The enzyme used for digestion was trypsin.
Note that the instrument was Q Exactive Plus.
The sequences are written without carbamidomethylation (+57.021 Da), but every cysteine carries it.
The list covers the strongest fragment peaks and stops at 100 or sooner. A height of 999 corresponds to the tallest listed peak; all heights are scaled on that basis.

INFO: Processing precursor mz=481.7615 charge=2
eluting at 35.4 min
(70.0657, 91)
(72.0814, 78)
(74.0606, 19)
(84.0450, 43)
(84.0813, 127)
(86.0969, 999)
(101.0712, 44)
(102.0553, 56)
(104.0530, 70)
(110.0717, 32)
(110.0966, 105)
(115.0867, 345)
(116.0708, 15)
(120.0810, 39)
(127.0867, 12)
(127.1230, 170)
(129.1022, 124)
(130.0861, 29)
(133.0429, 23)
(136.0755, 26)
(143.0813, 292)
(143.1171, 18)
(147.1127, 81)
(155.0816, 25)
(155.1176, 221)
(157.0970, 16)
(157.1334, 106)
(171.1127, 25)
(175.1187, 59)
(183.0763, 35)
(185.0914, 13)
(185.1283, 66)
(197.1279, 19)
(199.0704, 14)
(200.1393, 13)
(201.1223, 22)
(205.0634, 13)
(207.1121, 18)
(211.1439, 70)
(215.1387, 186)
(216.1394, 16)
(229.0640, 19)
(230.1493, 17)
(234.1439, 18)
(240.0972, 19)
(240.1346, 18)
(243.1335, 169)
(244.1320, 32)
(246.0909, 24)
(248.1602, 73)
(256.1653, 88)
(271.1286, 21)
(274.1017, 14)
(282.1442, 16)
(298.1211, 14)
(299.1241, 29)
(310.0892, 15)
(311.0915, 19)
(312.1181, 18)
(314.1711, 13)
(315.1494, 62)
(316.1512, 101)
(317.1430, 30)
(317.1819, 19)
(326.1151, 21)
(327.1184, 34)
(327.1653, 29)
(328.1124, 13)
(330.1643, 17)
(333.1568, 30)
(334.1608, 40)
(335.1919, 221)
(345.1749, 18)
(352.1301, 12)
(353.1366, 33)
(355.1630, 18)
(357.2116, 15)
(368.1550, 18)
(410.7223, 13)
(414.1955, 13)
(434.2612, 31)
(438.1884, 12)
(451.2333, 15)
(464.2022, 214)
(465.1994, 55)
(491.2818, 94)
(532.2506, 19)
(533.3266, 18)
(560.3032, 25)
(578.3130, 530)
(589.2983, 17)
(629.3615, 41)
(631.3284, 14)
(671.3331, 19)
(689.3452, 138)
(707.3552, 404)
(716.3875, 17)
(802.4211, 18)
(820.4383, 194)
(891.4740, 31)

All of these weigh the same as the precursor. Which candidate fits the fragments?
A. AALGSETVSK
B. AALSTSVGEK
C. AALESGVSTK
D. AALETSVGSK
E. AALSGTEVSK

C.

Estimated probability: 99%
Ions assigned:
* 147.1127 = y1
* 248.1602 = y2
* 335.1919 = y3
* 434.2612 = y4
* 491.2818 = y5
* 578.3130 = y6
* 707.3552 = y7
* 820.4383 = y8
* 410.7223 = y8++
* 891.4740 = y9
* 143.0813 = b2
* 256.1653 = b3
* 129.1022 = y1-H2O
* 130.0861 = y1-NH3
* 230.1493 = y2-H2O
* 317.1819 = y3-H2O
* 560.3032 = y6-H2O
* 689.3452 = y7-H2O
* 345.1749 = y7-H2O++
* 115.0867 = a2
* 157.0970 = internal GV
* 157.1334 = internal AL-CO
* 185.1283 = internal AL
* 215.1387 = internal LE-CO
* 243.1335 = internal LE
* 274.1017 = internal ESG
* 314.1711 = internal ALE
* 330.1643 = internal LES
* 72.0814 = Imm-V
* 74.0606 = Imm-T
* 84.0450 = Imm-E-H2O
* 84.0813 = Imm-K-NH3
* 86.0969 = Imm-L/I
* 102.0553 = Imm-E